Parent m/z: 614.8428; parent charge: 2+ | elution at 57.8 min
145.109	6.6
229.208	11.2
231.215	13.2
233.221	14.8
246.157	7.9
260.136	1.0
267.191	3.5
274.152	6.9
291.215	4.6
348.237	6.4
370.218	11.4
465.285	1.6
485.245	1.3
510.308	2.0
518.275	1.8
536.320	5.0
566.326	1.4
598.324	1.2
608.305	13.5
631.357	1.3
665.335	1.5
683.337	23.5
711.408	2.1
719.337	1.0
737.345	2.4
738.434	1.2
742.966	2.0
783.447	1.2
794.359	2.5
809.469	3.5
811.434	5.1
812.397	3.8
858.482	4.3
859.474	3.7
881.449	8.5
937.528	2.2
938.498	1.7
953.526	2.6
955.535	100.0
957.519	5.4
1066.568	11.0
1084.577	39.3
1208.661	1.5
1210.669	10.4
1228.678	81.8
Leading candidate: [+144.1021]-EPFLIDGK[+144.1021], carrying a sodium ion in place of a proton (+21.982 Da) at an undetermined site
Certainty: 90%
Identified fragments:
291.215,y1+ +K[+144.1021]
348.237,y2+ +G
485.245,y3+ +D[+21.9819]
598.324,y4+ +I
711.408,y5+ +L
858.482,y6+ +F
955.535,y7+ +P
274.152,b1+ +[+144.1021]-E
518.275,b3+ +PF
631.357,b4+ +L
881.449,b6+ +ID[+21.9819]
937.528,y7-H2O+
246.157,a1+
1228.678,precursor+
608.305,PFLID[+21.9819] internal
145.109,cleaved tag

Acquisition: Sample origin: Neisseria gonorrhoeae. Recorded for this sample: material: cells; medium: GC agar; time: 20 h growth; extract: whole-cell lysate, tryptic peptides; itraq channels: reference strain ATCC 49226 (114) and three cephalosporin-resistant clinical isolates (115, 116, 117). Proteolysis: trypsin. Mass spectrometer: Q Exactive.